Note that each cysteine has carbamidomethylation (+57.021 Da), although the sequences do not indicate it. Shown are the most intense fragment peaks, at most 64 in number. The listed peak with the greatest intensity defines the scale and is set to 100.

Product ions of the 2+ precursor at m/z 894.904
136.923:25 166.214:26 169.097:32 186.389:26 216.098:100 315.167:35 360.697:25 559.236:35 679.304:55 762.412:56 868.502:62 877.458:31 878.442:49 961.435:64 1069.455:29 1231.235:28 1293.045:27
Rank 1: TNVDEPATPANPFSNTN (probable, 90%)
Molecular formula: C75H113N21O30; Calculated mass: 1787.7962 Da; Bonds covered: 5 of 16; Protein match: Putative Surface associated S-layer protein (NCAV_0187, A0A2K5AP30); Taxon: Candidatus Nitrosocaldus; Measured neutral mass: 1787.793 Da; Peptide ends: one end was not made by the enzyme; Residues the ladder does not order: T1-N2, D4-E5, P6-T8, P9-N11, P12-N17
Annotation:
- PA internal, 169.097
- b2, 216.098
- b3, 315.167
- b5, 559.236
- y6, 679.304
- y9, 961.435

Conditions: The sample was obtained from Candidatus Nitrosocaldus cavascurensis. The study investigates the subunit composition of the archaeal ammonia monooxygenase (AMO) complex using blue-native PAGE complexome profiling of membrane protein complexes. This dataset covers the thermophilic ammonia-oxidizing archaeon Nitrosocaldus cavascurensis, grown as a bioreactor batch culture; selected gel bands from one membrane preparation were analysed by mass spectrometry. Sample details: material: cell membrane fraction; medium: freshwater medium with 1 mM ammonium chloride and 1 mM pyruvate; setting: bioreactor batch culture at 68 °C, pH 7.0; extract: n-dodecyl-beta-D-maltoside solubilized membrane proteins, blue-native PAGE gel bands. Proteins were cut into peptides with trypsin. Mass spectrometer: Q Exactive HF. Where isotope peaks gave a fragment's charge, it was converted to its singly charged m/z.